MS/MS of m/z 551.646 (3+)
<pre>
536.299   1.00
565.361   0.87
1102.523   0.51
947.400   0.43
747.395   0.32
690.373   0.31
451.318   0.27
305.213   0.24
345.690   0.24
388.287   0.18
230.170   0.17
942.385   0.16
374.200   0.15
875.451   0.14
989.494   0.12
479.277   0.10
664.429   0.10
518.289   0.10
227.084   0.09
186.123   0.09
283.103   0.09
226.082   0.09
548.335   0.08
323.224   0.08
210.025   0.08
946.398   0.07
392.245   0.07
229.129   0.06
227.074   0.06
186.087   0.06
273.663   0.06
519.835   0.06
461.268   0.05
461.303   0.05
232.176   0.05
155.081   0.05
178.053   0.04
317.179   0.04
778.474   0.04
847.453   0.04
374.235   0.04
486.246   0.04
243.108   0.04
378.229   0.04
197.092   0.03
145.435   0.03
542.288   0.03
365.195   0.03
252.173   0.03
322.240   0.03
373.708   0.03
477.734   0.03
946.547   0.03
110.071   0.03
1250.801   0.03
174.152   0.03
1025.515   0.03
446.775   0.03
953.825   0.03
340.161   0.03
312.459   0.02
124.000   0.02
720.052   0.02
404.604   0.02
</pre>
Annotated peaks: 451.318 y1 +K[TMTpro], 565.361 y2 +N, 664.429 y3 +V, 778.474 y4 +N, 392.245 b1 +[TMTpro]-S, 479.277 b2 +S, 536.299 b3 +G, 690.373 b5 +PG, 747.395 b6 +G, 875.451 b7 +Q, 989.494 b8 +N, 548.335 y2-NH3, 461.268 b2-H2O, 518.289 b3-H2O, 847.453 a7, 155.081 internal-GP, 186.087 internal-GQ, 243.108 internal-QN, 340.161 internal-PGGQ, 305.213 whole tag
Hits:
#1 [TMTpro]-SSGPGGQNVNK[TMTpro] (99%)
Intensity explained: 53%; Bond coverage: 9 of 10; Species: Rattus norvegicus

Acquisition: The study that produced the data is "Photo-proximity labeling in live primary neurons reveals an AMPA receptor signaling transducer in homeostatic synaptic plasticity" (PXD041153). The specimen is from Rattus norvegicus. Photo-proximity labeling with antibody-conjugated flavin photocatalysts was used in live primary rat neurons to biotinylate and recover proteins near the GluA1 subunit of AMPA receptors. Enriched proteins were quantified by TMT multiplexed proteomics to find interactors, leading to a calcium sensor involved in homeostatic plasticity. Recorded for this sample: material: primary neurons. The peptides come from proteins digested with trypsin. Recorded on Orbitrap Exploris 480. Fragments with a clear isotope pattern were recalculated as singly charged ions.